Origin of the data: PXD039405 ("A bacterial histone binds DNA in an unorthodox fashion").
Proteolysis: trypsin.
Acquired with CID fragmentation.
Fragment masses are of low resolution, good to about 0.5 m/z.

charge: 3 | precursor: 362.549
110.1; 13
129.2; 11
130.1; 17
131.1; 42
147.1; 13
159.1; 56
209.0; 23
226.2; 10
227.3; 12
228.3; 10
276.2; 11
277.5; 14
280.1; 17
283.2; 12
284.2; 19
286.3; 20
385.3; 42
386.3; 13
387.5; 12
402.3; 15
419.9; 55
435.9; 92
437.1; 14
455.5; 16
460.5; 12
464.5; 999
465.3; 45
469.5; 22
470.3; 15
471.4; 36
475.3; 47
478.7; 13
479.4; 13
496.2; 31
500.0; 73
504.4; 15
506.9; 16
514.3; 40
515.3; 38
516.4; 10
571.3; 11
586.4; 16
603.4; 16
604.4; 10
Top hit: SAGPAVVK(+57.02)ATK [fair, 70%]
Precursor neutral mass: 1084.625 Da
Fragment matches: y9++ (464.5); y8++ (435.9); y10++ (500.0); b2 (159.1); b9++ (419.9); a2 (131.1)